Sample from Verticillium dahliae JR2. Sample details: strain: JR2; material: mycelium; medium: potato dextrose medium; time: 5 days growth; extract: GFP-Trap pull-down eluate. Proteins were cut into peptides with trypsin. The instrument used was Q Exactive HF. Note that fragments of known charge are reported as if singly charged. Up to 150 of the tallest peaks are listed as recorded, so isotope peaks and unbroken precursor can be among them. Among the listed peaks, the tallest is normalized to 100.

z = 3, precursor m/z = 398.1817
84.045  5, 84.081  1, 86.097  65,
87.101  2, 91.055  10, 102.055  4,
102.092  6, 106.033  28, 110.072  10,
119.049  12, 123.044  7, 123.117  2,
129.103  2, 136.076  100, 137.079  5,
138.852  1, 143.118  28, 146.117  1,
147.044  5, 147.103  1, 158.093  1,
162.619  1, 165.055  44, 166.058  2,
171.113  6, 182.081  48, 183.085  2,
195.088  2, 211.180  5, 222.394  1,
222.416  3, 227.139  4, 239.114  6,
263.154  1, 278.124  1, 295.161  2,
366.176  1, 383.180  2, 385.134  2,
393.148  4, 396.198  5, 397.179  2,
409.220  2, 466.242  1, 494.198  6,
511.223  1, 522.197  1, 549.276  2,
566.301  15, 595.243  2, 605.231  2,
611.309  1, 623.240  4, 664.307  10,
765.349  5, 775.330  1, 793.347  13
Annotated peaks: y4+ = 549.276, y5+ +D = 664.307, y6+ +T = 765.349, y6++ = 383.180, y1-NH3+ = 158.093, b4-H2O+ = 511.223, imm Y = 136.076, imm Y M+1 = 137.079
Putative peptide: YYTTDYNPR (fairly confident, 90%)
Mods: none
Elemental formula: C54H73N13O18
Calculated monoisotopic mass: 1191.5197 Da
Error: +3.0 ppm
Intensity explained: 25%
Cleavages seen: 3 of 8
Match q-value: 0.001